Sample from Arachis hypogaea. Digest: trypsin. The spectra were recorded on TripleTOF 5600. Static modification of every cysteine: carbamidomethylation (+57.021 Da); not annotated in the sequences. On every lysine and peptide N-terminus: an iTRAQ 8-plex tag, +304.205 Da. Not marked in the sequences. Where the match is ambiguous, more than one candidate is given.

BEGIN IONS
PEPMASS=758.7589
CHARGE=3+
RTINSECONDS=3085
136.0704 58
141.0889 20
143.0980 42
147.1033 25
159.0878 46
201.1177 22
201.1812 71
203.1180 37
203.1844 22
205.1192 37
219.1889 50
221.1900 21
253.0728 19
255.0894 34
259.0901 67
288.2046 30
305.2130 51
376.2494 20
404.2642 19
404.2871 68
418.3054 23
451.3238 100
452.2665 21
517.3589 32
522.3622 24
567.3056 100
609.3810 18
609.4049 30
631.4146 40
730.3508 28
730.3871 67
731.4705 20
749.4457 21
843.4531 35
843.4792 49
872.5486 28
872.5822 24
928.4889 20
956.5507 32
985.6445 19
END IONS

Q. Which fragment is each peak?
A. 451.3238 y1 +K, 522.3622 y2 +A, 609.3810 y3 +S, 928.4889 y6 +DGM(+15.99), 404.2871 b1 +V, 517.3589 b2 +L, 631.4146 b3 +N, 872.5486 b5 +QL, 985.6445 b6 +L, 305.2130 tag ion

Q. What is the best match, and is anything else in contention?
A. VLNQLLTEMDGM(+15.99)SAK (90%) or VLNQLLTEM(+15.99)DGMSAK (10%)
These differ only in where the modification sits.

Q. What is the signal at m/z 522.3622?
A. The peak at m/z 522.3622 is the ion y2, which here means the last 2 residues (AK), charge 1+.